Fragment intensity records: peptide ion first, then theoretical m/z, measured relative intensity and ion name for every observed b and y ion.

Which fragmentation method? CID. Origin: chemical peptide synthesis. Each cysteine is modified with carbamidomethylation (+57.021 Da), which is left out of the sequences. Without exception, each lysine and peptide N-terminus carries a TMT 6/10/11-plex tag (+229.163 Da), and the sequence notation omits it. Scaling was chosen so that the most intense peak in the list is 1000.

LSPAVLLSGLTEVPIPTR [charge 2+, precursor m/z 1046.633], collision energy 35
[585.330,267] = y11^2, [698.414,317] = y13^2, [783.467,33] = y15^2, [810.529,300] = b6, [811.467,100] = y7
[912.515,117] = y8, [923.613,300] = b7, [1010.645,100] = b8, [1025.599,50] = y9, [1067.666,100] = b9
[1082.620,400] = y10, [1169.652,717] = y11, [1180.750,183] = b10, [1281.798,83] = b11, [1282.737,633] = y12
[1395.821,767] = y13, [1410.841,550] = b12, [1494.889,217] = y14, [1509.909,500] = b13, [1565.926,83] = y15
[1662.979,1000] = y16, [1720.046,150] = b15, [1750.011,700] = y17, [1918.146,50] = b17

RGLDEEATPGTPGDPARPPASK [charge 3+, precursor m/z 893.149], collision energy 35
[364.729,10] = y5^2, [376.276,20] = y1, [463.308,10] = y2, [526.824,1000] = y8^2, [534.345,10] = y3
[631.398,30] = y4, [661.375,30] = y11^2, [671.404,160] = b4, [728.450,170] = y5, [788.936,60] = y14^2
[800.446,20] = b5, [813.402,30] = b14^2, [839.460,20] = y15^2, [861.928,40] = b15^2, [874.978,10] = y16^2
[897.447,20] = b16^2, [929.489,20] = b6, [939.500,10] = y17^2, [1004.021,100] = y18^2, [1052.641,60] = y8
[1101.574,20] = b8, [1146.587,30] = y21^2, [1224.690,10] = y10, [1321.743,20] = y11, [1625.797,320] = b14

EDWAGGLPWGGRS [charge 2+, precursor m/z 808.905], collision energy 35
[359.213,120] = b1, [376.194,50] = y4, [474.240,830] = b2, [562.273,30] = y5, [572.288,20] = y11^2
[659.326,360] = y6, [660.319,170] = b3, [731.356,180] = b4, [756.383,270] = b12^2, [772.410,60] = y7
[788.378,80] = b5, [829.432,60] = y8, [845.399,310] = b6, [886.453,250] = y9, [957.490,260] = y10
[958.483,600] = b7, [1055.536,30] = b8, [1143.569,1000] = y11, [1241.615,90] = b9, [1258.596,150] = y12
[1298.637,30] = b10, [1355.658,10] = b11